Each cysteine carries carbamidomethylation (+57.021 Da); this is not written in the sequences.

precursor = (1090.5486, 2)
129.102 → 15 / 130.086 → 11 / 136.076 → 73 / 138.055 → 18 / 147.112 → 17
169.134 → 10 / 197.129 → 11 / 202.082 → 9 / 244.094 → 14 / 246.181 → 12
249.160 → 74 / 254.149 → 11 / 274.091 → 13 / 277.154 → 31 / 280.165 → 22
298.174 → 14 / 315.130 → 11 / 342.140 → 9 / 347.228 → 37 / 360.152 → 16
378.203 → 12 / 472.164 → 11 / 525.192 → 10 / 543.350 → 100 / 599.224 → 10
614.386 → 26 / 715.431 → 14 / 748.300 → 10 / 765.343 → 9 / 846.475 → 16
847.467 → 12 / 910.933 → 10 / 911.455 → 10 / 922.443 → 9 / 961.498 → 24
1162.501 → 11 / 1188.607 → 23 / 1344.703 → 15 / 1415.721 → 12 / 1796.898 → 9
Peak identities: 147.112 y1+, 246.181 y2+, 347.228 y3+, 543.350 y5+, 614.386 y6+, 715.431 y7+, 846.475 y8+, 961.498 y9+, 1344.703 y13+, 277.154 b2+, 378.203 b3+, 765.343 b7+, 129.102 y1-H2O+, 130.086 y1-NH3+, 249.160 a2+, 169.134 PV-CO internal, 197.129 PV internal, 202.082 SN internal, 244.094 NE internal, 280.165 PVT-H2O internal, 298.174 PVT internal, 315.130 NEA internal, 360.152 TGSN internal, 136.076 imm(Y)
Peptide: YITGSNEAGVNIDMTAPVTVK - confident, 99%
Modifications: none | Calculated mass: 2179.0831 Da | Cleavages seen: 12 of 20 | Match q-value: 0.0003 | Protein: Heme-binding protein 1 (HEBP2, B5XAZ1) | Species: Salmo salar | Residues the ladder does not order: Y1-I2, G4-E7, G9-I12, P17-V18

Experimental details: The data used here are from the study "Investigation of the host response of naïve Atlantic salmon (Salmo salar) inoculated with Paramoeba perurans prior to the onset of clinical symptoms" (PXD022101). Sample species: Salmo salar. Naive Atlantic salmon were challenged with the amoeba Paramoeba perurans, the cause of amoebic gill disease, and gill and serum were sampled from unchallenged controls and at 2, 3, 4, 7, 9, 11 and 14 days post-inoculation (four fish per timepoint). Label-free proteomics compared each timepoint with naive controls to characterise the early host immune response. This deposit holds serum runs only. Sample conditions: material: blood serum. Protease for the digest: trypsin. Spectra were acquired by HCD fragmentation; the instrument was Q Exactive.